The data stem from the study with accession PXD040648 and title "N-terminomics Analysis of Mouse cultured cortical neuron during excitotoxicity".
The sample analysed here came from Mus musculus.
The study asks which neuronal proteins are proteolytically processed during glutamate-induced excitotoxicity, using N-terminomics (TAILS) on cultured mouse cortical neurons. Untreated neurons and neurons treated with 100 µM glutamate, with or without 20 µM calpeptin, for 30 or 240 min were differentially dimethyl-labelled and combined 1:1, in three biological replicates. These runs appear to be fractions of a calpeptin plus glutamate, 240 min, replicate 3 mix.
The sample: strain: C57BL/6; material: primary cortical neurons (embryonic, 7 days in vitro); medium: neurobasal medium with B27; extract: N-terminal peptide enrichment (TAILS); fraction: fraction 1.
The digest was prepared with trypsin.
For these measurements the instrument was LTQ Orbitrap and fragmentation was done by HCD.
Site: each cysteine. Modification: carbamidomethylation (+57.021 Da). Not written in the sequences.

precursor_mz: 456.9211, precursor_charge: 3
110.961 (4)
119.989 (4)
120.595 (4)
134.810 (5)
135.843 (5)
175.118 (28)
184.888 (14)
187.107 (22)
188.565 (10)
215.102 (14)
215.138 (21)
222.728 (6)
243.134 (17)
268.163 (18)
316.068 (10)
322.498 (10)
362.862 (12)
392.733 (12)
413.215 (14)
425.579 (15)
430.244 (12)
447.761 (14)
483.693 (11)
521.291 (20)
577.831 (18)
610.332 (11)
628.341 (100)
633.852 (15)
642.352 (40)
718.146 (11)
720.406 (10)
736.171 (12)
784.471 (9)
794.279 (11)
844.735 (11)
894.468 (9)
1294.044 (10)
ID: (me2)-GEIEQK(me2)PTPASR (confidence 90%)
Elemental formula: C59H101N17O20; Theoretical neutral mass: 1367.7409 Da; Precursor error: +0.4 ppm; Matched intensity: 62%; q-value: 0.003; Protein's organism: Mus musculus
Assigned peaks: 175.118 = y1; 187.107 = a2; 215.102 = b2; 215.138 = internal EI-CO; 243.134 = internal EI; 392.733 = y7++; 413.215 = y4-NH3; 430.244 = y4; 447.761 = y8-H2O++; 521.291 = y9++; 577.831 = y10++; 610.332 = y6-H2O; 628.341 = y6; 642.352 = y11++; 784.471 = y7